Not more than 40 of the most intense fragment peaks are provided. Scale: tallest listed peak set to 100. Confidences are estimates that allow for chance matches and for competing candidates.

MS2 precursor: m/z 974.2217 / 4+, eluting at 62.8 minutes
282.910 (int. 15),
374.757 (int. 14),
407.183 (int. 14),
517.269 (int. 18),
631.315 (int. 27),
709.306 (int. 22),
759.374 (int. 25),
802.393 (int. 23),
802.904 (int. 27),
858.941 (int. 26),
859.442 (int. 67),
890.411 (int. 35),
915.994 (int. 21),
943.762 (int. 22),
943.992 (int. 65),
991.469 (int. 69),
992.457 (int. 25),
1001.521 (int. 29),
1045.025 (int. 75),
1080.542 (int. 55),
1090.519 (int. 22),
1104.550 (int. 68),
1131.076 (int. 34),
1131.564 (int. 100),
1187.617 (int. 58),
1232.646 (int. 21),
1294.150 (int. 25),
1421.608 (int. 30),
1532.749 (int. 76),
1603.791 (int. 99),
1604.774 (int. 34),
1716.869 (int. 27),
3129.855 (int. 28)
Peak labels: 517.269: y4, 631.315: y5, 759.374: y6, 802.393: y14^2+, 858.941: y15^2+, 890.411: y7, 943.992: y17^2+, 991.469: y8, 1001.521: y18^2+, 1045.025: y19^2+, 1080.542: y20^2+, 1104.550: y9, 1131.076: y21^2+, 1187.617: y22^2+, 1232.646: y10, 1294.150: y25^2+, 1421.608: b16, 1532.749: y13, 1603.791: y14, 1716.869: y15
Plausible peptides: {"FVSSSSSGAYGGGYGGVLTASDGLLAGNEKLTMQNLNDR": "90%"}
PTMs: none; Measured neutral mass: 3892.858 Da; Order not shown by the fragments: F1-Y14, G23-L24, G27-E29, L36-R39

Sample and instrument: The material is from Homo sapiens. Cell lysates digested; peptides fractionated (HLB fractions), phosphopeptides enriched by IMAC (fractions 1, 2-3) or TiO2 (elutions 1, 2); non-enriched peptides also analysed; LC-MS/MS on Q Exactive, duplicate injections. Sample details: material: cultured colon cancer cells; method: Q Exactive LC-MS/MS. Digestion of the proteins employed trypsin. Fragmentation mode: HCD.